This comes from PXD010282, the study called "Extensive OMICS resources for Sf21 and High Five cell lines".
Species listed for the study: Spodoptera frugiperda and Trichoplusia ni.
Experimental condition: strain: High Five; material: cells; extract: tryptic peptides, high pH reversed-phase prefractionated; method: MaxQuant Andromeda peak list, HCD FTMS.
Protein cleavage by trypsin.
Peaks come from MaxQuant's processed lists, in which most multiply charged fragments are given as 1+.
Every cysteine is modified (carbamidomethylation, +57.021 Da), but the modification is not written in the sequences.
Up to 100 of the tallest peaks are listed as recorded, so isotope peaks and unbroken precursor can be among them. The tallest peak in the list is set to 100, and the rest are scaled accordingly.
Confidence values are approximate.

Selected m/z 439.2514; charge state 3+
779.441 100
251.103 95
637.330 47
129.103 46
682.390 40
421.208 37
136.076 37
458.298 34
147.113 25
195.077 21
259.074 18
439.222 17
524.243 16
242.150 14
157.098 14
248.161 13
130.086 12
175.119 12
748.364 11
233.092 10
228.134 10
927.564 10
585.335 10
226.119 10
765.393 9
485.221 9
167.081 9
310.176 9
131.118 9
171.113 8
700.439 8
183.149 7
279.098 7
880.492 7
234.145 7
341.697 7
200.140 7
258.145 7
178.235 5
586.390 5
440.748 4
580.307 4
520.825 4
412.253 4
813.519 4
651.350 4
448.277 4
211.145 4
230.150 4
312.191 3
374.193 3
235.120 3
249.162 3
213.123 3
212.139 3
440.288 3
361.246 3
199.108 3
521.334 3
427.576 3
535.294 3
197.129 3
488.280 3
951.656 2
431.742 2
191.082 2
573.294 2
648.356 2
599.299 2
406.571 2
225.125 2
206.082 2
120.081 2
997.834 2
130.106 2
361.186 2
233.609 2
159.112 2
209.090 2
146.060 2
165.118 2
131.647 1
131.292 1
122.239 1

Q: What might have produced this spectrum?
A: {"QM(+15.99)LNLNKPLTK": "99%"}

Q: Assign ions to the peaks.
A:
129.103	y1-H2O+
130.086	y1-NH3+
130.106	y1-H2O+ iso1
147.113	y1+
230.150	y2-H2O+
248.161	y2+
249.162	y2+ iso1
259.074	b2-NH3+
312.191	int. PLT
361.186	a3+
361.246	y3+
440.288	y4-H2O+
458.298	y4+
485.221	b4-H2O+
520.825	y9++
585.335	y10-H2O++
586.390	y5+
700.439	y6+
813.519	y7+
927.564	y8+